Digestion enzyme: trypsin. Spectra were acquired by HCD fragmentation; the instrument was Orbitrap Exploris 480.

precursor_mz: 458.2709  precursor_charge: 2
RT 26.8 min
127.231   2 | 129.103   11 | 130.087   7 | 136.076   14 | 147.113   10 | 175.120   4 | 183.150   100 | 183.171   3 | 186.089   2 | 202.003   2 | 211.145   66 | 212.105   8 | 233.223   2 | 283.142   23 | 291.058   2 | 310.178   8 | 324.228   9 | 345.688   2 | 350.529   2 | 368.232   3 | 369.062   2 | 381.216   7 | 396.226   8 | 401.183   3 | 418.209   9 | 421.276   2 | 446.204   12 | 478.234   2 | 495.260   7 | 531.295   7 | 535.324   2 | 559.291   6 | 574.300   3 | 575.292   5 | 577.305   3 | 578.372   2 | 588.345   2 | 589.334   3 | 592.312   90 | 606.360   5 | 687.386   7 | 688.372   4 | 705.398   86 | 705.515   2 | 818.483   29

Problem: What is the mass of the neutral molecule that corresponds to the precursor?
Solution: 914.527 Da, calculated as (m/z − 1.00728) × 2.

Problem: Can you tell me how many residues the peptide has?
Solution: The peptide has 8 residues.

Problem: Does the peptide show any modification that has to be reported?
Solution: Modifications to report: none.

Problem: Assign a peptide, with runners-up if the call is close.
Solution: PILPNAYK - near certain

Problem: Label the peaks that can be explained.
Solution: {"y1": 147.113, "y2": 310.178, "y3": 381.216, "y4": 495.260, "y5": 592.312, "y6": 705.398, "y7": 818.483, "b2": 211.145, "b3": 324.228, "b5": 535.324, "b6": 606.360, "y1-H2O": 129.103, "y1-NH3": 130.087, "y4-NH3": 478.234, "y5-NH3": 575.292, "y6-NH3": 688.372, "b6-NH3": 589.334, "a2": 183.150, "a6": 578.372, "internal NA": 186.089, "internal PN": 212.105, "internal PNA": 283.142, "internal LPNA": 396.226, "internal PNAY": 446.204, "imm Y": 136.076}

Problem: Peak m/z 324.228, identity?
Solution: Ion: b3. m/z: 324.228. Corresponds to the first 3 residues (PIL), charge 1+.

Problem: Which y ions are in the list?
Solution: y1, y2, y3, y4, y5, y6 and y7.

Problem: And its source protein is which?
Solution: NADH-dependent phenylglyoxylate dehydrogenase subunit epsilon (DEACI_1343, A0A8S0X4C0), residues 290 to 297.